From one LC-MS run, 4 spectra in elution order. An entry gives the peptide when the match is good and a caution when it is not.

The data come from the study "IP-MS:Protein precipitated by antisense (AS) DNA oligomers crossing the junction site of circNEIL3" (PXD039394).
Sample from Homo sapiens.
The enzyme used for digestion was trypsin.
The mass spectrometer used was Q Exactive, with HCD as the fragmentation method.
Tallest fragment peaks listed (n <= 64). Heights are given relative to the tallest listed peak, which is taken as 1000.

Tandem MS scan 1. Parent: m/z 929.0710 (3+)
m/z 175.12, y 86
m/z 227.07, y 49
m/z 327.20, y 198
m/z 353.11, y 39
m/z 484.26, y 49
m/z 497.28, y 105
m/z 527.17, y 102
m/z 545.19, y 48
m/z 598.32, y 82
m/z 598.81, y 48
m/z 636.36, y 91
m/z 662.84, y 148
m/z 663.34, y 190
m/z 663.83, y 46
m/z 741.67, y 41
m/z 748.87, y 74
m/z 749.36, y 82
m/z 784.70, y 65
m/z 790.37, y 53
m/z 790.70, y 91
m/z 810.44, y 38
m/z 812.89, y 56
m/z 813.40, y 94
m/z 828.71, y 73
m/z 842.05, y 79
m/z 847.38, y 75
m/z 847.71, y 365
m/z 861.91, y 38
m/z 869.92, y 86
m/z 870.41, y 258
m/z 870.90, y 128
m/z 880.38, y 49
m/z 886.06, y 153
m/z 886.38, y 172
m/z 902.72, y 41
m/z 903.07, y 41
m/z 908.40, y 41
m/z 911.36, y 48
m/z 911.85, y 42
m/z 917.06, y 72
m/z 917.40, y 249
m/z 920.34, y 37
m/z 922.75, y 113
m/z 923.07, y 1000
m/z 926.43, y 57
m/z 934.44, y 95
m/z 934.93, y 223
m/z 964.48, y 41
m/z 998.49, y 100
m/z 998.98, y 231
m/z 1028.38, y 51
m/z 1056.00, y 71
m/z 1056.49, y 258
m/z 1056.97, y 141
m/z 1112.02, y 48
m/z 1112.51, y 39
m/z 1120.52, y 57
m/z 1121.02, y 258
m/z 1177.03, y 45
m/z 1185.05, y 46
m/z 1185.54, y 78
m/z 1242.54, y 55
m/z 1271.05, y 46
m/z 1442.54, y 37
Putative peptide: EDGNEEDKEN[+0.9840]QGDETQGQQPPQRR
Reliability: low, 60%
Other contenders: EDGNEEDKENQGDETQGQQ[+0.9840]PPQRR (very low, 15%); EDGNEEDKENQ[+0.9840]GDETQGQQPPQRR (very low, 10%); EDGNEEDKENQGDETQGQ[+0.9840]QPPQRR (very low, 10%)
Observed mass: 2784.191 Da
Fragment assignments, assuming the first: 175.12 -> y1, 327.20 -> y5^2, 598.32 -> y10^2, 662.84 -> y11^2, 748.87 -> y13^2, 812.89 -> y14^2, 870.41 -> y15^2, 934.93 -> y16^2, 998.98 -> y17^2, 1056.49 -> y18^2, 1121.02 -> y19^2, 1185.54 -> y20^2, 1242.54 -> y21^2, 828.71 -> y21^3, 1271.05 -> y22^2, 847.71 -> y22^3, 886.06 -> y23^3, 545.19 -> b5, 636.36 -> y5-NH3, 861.91 -> y15-NH3^2, 926.43 -> y16-NH3^2, 1112.02 -> y19-H2O^2, 1112.51 -> y19-NH3^2, 1177.03 -> y20-NH3^2, 227.07 -> b2-H2O, 527.17 -> b5-H2O, 1028.38 -> b9-H2O, 923.07 -> precursor-H2O^3, 663.34 -> y11^2 M+1, 749.36 -> y13^2 M+1, 813.40 -> y14^2 M+1

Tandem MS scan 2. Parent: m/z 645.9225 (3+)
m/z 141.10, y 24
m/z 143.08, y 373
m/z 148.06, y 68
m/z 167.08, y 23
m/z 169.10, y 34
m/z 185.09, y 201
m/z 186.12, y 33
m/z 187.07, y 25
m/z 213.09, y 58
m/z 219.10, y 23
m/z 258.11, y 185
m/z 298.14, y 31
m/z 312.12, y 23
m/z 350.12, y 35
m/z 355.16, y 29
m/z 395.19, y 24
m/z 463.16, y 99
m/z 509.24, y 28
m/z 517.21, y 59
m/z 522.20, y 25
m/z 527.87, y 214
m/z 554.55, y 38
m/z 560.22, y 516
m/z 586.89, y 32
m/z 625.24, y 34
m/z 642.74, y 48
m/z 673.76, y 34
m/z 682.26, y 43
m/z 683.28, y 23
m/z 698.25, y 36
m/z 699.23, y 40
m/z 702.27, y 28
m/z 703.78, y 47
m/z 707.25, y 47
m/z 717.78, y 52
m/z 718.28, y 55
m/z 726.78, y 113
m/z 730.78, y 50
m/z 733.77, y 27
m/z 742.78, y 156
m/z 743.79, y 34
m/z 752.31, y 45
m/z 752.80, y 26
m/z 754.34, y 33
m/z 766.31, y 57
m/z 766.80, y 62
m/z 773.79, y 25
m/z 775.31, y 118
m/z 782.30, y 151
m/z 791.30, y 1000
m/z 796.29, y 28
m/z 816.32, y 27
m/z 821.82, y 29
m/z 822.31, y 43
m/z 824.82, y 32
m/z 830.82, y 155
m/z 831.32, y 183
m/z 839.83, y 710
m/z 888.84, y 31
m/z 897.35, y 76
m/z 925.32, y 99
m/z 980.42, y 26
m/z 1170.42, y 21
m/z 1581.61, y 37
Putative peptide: AADPPAENSSAPEAEQGGAE with a calcium ion in place of two protons (+37.947 Da) (unlocalised)
Reliability: low, 40%
Other contenders: none
Observed mass: 1934.746 Da
Fragment assignments: 148.06 -> y1, 219.10 -> y2, 699.23 -> y7, 925.32 -> y9, 1170.42 -> y12, 1581.61 -> y16, 560.22 -> y17^3, 143.08 -> b2, 258.11 -> b3, 355.16 -> b4

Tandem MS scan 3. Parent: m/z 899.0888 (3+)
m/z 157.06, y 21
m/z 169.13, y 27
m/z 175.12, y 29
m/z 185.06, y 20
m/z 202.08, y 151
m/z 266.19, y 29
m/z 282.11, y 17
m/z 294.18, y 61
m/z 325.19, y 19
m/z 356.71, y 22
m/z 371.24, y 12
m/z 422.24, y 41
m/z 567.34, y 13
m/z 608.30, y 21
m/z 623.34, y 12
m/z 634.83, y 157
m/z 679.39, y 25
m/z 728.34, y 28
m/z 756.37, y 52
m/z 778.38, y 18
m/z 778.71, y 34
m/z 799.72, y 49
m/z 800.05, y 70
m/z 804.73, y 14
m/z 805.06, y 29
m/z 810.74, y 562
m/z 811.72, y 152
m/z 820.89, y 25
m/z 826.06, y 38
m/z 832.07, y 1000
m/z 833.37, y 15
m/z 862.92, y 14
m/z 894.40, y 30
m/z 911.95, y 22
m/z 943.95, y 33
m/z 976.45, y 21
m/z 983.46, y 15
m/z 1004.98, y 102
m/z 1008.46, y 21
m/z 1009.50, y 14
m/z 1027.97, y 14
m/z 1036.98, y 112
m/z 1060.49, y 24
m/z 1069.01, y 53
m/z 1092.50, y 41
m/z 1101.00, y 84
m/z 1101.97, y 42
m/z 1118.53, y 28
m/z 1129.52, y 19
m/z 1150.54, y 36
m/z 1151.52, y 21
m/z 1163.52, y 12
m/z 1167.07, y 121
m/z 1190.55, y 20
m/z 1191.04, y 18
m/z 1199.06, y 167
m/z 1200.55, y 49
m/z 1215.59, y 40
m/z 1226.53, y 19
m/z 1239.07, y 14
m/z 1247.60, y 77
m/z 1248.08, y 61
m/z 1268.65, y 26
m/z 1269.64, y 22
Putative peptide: SNPPVQGEVM[+15.9949]EGADNQGAGEQGRPVR
Reliability: very high, 99%
Other contenders: none
Bond coverage: 14 of 25
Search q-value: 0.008
Observed mass: 2694.245 Da
Specificity: one end was not made by the enzyme
Fragment assignments: 175.12 -> y1, 371.24 -> y3, 356.71 -> y6^2, 1268.65 -> y12, 634.83 -> y12^2, 756.37 -> y15^2, 820.89 -> y16^2, 894.40 -> y17^2, 943.95 -> y18^2, 1008.46 -> y19^2, 1036.98 -> y20^2, 1101.00 -> y21^2, 1150.54 -> y22^2, 1199.06 -> y23^2, 1247.60 -> y24^2, 832.07 -> y24^3, 202.08 -> b2, 567.34 -> y5-NH3, 1027.97 -> y20-H2O^2, 1069.01 -> y21-CH4SO^2, 1092.50 -> y21-NH3^2, 1118.53 -> y22-CH4SO^2, 1167.07 -> y23-CH4SO^2, 1190.55 -> y23-NH3^2, 1215.59 -> y24-CH4SO^2, 1239.07 -> y24-NH3^2, 185.06 -> b2-NH3, 282.11 -> b3-NH3, 294.18 -> internal PPV, 325.19 -> internal PVQ, 422.24 -> internal PPVQ, 608.30 -> internal PPVQGE

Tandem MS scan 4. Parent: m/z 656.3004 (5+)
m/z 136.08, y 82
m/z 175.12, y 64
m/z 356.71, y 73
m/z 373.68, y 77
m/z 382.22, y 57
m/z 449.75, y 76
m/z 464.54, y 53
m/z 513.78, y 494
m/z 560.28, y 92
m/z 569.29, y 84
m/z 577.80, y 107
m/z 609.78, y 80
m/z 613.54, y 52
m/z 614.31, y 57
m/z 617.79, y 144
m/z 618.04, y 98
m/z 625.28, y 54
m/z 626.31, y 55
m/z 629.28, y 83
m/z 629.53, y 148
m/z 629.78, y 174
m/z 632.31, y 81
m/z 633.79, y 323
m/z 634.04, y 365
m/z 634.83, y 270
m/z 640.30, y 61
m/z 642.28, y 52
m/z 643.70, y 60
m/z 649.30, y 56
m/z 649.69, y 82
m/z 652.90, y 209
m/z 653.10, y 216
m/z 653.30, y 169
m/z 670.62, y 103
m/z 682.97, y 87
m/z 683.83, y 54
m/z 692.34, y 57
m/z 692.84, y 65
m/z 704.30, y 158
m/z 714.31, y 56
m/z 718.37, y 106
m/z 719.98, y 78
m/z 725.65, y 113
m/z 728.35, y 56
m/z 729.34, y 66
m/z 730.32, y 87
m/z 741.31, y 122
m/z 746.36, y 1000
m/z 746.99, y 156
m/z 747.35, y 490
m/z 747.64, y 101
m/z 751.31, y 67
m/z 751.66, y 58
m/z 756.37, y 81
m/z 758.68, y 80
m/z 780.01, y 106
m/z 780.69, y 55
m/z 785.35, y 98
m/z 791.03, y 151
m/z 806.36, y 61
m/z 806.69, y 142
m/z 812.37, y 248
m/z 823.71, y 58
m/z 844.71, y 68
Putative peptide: RPQYSNPPVQGEVM[+15.9949]EGADNQGAGEQGRPVR, carrying a calcium ion in place of two protons (+37.947 Da) at an undetermined site
Reliability: moderate, 80%
Other contenders: RPQYSNP[+15.9949]PVQGEVMEGADNQGAGEQGRPVR and a calcium ion in place of two protons (+37.947 Da), position not fixed by the fragments (very low, 5%); RPQYSNPP[+15.9949]VQGEVMEGADNQGAGEQGRPVR and a calcium ion in place of two protons (+37.947 Da), position not fixed by the fragments (very low, 5%)
Observed mass: 3276.466 Da
Fragment assignments, assuming the first: 175.12 -> y1, 356.71 -> y6^2, 449.75 -> y8^2, 513.78 -> y10^2, 577.80 -> y11^2, 634.83 -> y12^2, 692.34 -> y13^2, 756.37 -> y15^2, 704.30 -> y20^3, 746.99 -> y21^3, 780.01 -> y22^3, 812.37 -> y23^3, 844.71 -> y24^3, 382.22 -> b3, 632.31 -> b5, 746.36 -> b6, 373.68 -> b6^2, 569.29 -> y11-NH3^2, 626.31 -> y12-NH3^2, 683.83 -> y13-NH3^2, 747.35 -> y15-H2O^2, 614.31 -> b5-H2O, 728.35 -> b6-H2O, 729.34 -> b6-NH3, 652.90 -> precursor-NH3^5, 136.08 -> Imm-Y, 653.10 -> precursor-NH3^5 M+1, 653.30 -> precursor-NH3^5 M+2